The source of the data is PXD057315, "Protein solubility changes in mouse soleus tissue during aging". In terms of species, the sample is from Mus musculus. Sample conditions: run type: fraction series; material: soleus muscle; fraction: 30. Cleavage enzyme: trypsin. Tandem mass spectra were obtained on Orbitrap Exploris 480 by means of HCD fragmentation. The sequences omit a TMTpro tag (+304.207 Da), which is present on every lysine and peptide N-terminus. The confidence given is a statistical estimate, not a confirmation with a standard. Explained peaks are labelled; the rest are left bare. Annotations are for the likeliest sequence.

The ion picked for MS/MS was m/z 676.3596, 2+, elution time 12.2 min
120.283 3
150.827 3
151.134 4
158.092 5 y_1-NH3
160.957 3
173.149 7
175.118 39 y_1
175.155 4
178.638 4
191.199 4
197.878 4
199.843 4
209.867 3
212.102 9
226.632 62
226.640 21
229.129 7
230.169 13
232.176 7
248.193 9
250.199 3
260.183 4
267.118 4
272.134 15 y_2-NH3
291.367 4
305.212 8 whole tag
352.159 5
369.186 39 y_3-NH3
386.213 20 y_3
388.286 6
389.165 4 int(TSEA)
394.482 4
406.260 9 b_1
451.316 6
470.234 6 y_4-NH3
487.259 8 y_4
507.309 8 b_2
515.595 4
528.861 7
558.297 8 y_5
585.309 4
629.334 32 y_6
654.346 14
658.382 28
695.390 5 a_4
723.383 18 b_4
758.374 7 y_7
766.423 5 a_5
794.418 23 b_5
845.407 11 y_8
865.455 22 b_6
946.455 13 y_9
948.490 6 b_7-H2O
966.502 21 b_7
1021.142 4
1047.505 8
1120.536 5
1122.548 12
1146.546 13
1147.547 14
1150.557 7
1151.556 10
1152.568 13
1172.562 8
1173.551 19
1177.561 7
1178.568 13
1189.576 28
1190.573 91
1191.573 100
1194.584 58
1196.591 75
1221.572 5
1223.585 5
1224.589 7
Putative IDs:
* TTSEAATPNR | very high, 99%
Modifications: only the fixed ones
Elemental formula: C49[13C]7H95N15[15N]2O21
Mass error: -1.3 ppm
Explained intensity: 30%
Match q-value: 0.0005
From protein: Myomesin 2 (Myom2, Q14BI5)
Neutral mass: 1350.705 Da
Order not fixed by the main ion series: P8-N9